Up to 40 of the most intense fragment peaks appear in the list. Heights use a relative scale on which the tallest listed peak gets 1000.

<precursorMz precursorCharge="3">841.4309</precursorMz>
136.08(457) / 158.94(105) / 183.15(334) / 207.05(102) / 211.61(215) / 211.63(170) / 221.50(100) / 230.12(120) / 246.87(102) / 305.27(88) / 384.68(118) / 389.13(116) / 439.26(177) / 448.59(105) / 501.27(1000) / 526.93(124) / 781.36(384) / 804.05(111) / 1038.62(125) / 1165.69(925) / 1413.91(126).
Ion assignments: 501.27: y4, 1165.69: y10, 781.36: b8, 439.26: internal PIID, 136.08: imm(Y)
Potential peptides:
1) GAHSAEIDPSTQYPIIDLLPEQK [tentative]
Measured neutral mass: 2521.271 Da

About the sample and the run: Organism of origin: Bacillus subtilis subsp. subtilis str. 168. Conditions of this sample: strain: 168. Proteins were digested with trypsin. Spectrometer: Q Exactive.